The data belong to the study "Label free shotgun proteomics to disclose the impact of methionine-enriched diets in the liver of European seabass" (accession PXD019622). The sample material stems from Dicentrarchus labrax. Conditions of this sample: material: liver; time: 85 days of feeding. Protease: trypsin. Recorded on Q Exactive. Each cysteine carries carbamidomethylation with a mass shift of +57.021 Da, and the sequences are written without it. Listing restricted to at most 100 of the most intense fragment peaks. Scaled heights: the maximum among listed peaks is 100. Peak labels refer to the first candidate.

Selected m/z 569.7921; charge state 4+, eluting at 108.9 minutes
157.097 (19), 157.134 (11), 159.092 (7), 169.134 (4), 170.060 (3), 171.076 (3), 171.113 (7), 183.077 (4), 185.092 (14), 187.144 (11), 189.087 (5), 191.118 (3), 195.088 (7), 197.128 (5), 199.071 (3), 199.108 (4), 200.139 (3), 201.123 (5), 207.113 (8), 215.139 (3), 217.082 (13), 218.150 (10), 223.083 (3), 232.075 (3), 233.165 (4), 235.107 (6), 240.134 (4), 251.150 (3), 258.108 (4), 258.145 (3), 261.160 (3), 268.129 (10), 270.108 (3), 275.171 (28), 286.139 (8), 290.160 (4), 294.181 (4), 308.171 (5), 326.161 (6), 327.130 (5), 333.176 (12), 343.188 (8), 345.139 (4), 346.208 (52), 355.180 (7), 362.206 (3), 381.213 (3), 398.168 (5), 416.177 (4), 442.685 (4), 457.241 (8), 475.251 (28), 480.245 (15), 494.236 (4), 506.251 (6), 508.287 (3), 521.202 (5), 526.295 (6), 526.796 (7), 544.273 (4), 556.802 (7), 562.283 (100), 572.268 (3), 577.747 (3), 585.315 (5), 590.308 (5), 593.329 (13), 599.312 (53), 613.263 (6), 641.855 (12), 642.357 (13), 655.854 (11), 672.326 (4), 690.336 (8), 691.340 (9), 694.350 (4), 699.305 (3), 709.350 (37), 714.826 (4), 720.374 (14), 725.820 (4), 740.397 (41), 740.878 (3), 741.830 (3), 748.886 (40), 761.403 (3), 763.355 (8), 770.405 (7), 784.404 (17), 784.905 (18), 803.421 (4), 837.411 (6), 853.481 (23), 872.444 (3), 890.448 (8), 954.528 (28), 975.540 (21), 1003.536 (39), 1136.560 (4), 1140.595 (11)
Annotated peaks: y2 218.150, y3 275.171, y4 346.208, y5 475.251, y6 562.283, y7 709.350, y7^2 355.180, y9 837.411, y12 1136.560, b2 343.188, b3 506.251, b5 690.336, b6 803.421, b7 890.448, b8 1003.536, b9 1140.595, b10^2 599.312, b11^2 655.854, b12^2 720.374, b13^2 748.886, b14^2 784.404, y2-H2O 200.139, y2-NH3 201.123, y3-NH3 258.145, y5-H2O 457.241, y6-H2O 544.273, y7-H2O 691.340, y8-NH3 763.355, y16-H2O^2 784.905, b2-NH3 326.161, b5-H2O 672.326, b7-H2O 872.444, b10-H2O^2 590.308, a8 975.540, int PS-CO 157.097, int GI 171.113, int PS 185.092, int SE-CO 189.087, int HG 195.088, int SE-H2O 199.071, int FS-CO 207.113, int SE 217.082, int FS 235.107, int LH 251.150, int EGA 258.108, int LHG 308.171, int SEAG 345.139, imm(W) 159.092
Proposed peptide: WRYPSLSLHGIEGAFSEAGAK [very strong, 99%]
Elemental formula: C104H154N28O30 | Calculated mass: 2275.1386 Da | Mass error: +0.3 ppm | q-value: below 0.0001 | Organism: Dicentrarchus labrax | Neutral mass: 2275.139 Da